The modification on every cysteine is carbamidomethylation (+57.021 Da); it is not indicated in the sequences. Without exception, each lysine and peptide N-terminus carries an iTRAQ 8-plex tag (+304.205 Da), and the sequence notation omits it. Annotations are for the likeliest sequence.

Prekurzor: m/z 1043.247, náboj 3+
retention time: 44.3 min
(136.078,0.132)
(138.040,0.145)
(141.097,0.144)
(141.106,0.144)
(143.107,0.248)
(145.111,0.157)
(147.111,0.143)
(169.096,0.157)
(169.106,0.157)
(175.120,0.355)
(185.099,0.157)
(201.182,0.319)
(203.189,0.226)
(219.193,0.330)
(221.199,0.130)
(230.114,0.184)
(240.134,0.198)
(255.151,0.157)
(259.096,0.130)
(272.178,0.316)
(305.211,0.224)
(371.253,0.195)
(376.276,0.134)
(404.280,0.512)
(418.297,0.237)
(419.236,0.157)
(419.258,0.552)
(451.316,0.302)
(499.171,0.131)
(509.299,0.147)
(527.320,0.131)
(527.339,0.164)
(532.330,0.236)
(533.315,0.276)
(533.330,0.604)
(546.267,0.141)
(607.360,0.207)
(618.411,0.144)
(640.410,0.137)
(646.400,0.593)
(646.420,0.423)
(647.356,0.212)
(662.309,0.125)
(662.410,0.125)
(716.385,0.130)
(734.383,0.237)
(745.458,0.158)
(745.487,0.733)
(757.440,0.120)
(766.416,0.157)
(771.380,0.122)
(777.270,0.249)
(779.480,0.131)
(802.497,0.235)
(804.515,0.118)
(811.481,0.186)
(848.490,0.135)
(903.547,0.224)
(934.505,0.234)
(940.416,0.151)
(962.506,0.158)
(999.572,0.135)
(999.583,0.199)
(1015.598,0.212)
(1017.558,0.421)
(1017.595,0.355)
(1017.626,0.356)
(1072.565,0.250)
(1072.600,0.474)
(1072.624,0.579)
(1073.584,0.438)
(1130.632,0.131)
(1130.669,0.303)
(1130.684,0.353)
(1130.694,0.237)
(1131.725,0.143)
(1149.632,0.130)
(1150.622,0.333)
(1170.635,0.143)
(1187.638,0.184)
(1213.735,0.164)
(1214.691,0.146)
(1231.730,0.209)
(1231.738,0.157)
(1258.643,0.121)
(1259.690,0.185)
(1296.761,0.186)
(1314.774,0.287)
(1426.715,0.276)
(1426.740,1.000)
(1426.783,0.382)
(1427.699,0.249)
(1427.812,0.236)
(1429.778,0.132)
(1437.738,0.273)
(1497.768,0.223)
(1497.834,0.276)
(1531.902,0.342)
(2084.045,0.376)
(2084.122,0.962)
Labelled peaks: y1 +R 175.120, y5 527.339, y6 +L 640.410, y8 +GN 811.481, y11 +GGF 1072.600, y12 +N[Deamidated] 1187.638, y13 +A 1258.643, y15 +PA 1426.740, y16 +A 1497.768, b1 +V 404.280, b2 +E 533.330, b3 +I 646.400, b4 +V 745.487, b5 +G 802.497, b6 +T 903.547, b7 +N 1017.595, b8 +I 1130.669, b9 +T 1231.730, b7-H2O 999.572, b9-NH3 1214.691, b10-H2O 1314.774, a3 618.411, int APA 240.134, whole tag 305.211
Putative peptide: VEIVGTNITTQAVAPAAN[Deamidated]GGFGNLGVVPR 95%
Share of listed intensity explained: 31%; Backbone bonds with an ion: 18 of 28; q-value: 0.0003; Source protein: RRM domain-containing protein (Ahy_B08g094174, A0A444Y816); Organism: Arachis hypogaea; Observed mass: 3126.719 Da

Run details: Organism of origin: Arachis hypogaea. Proteolysis: trypsin. The measurements were made on TripleTOF 5600.